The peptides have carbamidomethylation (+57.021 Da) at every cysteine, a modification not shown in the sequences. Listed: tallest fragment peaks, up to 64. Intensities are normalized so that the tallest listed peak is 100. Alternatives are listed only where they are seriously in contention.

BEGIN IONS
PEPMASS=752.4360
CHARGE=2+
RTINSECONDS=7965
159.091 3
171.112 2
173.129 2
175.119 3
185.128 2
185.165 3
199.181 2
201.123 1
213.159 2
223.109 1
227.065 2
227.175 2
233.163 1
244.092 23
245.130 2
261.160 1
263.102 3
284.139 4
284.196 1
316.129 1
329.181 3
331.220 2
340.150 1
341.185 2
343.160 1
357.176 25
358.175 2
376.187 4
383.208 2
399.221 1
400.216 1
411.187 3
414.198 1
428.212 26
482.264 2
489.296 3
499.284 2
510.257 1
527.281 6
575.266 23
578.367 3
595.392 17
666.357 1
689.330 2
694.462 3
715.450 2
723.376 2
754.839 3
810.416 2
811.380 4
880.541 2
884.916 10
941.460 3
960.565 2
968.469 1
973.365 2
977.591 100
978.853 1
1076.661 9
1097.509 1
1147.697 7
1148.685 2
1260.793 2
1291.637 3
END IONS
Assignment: DQLAVPWVPPLLR [high]
Mods: none
Elemental formula: C72H114N18O17
Calculated mass: 1502.8609 Da
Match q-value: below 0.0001
Order not shown by the fragments: D1-Q2, P9-L12
Interpreted peaks: 175.12 y1 +R; 595.39 y5; 694.46 y6 +V; 880.54 y7 +W; 977.59 y8 +P; 489.30 y8(2+); 1076.66 y9 +V; 1147.70 y10 +A; 244.09 b2 +DQ; 357.18 b3 +L; 428.21 b4 +A; 527.28 b5 +V; 810.42 b7 +PW; 578.37 y5-NH3; 960.57 y8-NH3; 227.07 b2-NH3; 340.15 b3-NH3; 411.19 b4-NH3; 510.26 b5-NH3; 329.18 a3; 400.22 a4; 499.28 a5; 171.11 AV internal; 185.13 LA internal; 199.18 LL-CO internal; 227.18 LL internal; 284.14 PW internal; 284.20 LAV internal; 383.21 VPW internal; 159.09 imm(W)

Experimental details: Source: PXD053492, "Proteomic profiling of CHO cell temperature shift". The analysed material came from Cricetulus griseus. Sample details: strain: CHO-K1 (monoclonal antibody producing); material: cells; medium: SFM-II; treatment: 37 °C (no shift). Proteolysis was carried out with trypsin. Tandem mass spectra were obtained on Orbitrap Eclipse by means of HCD fragmentation.